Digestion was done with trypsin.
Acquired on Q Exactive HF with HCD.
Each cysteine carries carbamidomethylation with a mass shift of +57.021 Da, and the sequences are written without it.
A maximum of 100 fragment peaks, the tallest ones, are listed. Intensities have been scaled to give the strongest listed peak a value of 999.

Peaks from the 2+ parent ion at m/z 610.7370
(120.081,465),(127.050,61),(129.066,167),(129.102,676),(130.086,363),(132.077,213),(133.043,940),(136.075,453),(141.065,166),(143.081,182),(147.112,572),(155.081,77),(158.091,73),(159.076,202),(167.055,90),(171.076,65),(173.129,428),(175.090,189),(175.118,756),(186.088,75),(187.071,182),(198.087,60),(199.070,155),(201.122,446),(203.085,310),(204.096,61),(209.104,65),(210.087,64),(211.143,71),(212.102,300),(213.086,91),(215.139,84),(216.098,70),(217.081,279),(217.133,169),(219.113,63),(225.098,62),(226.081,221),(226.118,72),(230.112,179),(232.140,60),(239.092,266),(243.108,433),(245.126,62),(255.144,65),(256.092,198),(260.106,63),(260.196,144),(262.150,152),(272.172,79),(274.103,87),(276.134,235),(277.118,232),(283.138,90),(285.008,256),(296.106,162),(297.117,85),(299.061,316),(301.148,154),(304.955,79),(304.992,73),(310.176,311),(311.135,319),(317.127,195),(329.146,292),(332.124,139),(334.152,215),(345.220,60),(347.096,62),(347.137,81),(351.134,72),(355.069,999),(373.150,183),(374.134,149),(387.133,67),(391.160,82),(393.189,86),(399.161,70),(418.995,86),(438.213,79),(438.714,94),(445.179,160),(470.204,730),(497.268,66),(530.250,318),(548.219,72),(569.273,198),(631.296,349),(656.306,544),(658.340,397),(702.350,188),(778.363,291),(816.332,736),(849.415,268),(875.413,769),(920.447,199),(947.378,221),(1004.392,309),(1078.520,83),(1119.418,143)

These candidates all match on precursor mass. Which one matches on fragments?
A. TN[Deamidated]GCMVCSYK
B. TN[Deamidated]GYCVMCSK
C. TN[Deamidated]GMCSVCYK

C fits best.

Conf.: 0.99
Interpreted peaks: 129.10 is y(1)-H2O, 130.09 is y(1)-NH3, 133.04 is imm(C(cam)), 136.08 is imm(Y), 147.11 is y(1), 199.07 is b(2)-H2O, 217.08 is b(2), 256.09 is b(3)-H2O, 274.10 is b(3), 310.18 is y(2), 347.14 is int CSV, 387.13 is b(4)-H2O, 470.20 is y(3), 569.27 is y(4), 656.31 is y(5), 816.33 is y(6), 947.38 is y(7), 1004.39 is y(8), 1119.42 is y(9)